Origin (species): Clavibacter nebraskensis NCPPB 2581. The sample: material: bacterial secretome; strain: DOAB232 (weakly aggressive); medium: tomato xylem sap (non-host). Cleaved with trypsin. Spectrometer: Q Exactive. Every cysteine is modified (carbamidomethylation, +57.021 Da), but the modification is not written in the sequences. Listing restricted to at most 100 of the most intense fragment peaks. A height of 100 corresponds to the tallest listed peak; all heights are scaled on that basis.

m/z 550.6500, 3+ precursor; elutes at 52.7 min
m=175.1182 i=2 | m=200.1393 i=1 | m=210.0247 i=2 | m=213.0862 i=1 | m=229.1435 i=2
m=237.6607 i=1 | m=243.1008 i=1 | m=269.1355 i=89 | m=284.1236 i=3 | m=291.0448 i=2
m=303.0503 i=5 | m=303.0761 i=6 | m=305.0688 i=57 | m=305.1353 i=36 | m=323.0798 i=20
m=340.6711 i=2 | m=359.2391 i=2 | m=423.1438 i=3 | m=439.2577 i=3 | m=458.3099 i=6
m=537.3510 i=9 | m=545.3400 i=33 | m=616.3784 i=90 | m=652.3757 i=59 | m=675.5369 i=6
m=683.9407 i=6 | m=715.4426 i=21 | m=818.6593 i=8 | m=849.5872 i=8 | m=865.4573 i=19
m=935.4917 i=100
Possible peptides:
1. GRPLIDPDAVASVLAR	0.99
Chemical formula: C72H124N22O22; Precursor mass error: +1.3 ppm; Explained intensity: 54%; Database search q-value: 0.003; Protein: S-methyl-5'-thioadenosine phosphorylase (mtnP, A0AAI8ZJQ5); Location: 278-293; Species: Clavibacter nebraskensis; Observed mass: 1648.928 Da; Order not shown by the fragments: G1-I5, P7-A9, L14-A15
Ion assignments:
b9+: 935.4917
y6+: 616.3784
b6+: 652.3757
y5+: 545.3400
y7+: 715.4426
b5+: 537.3510
y4+: 458.3099
internal PDA: 284.1236
y3+: 359.2391
y1+: 175.1182
internal DP: 213.0862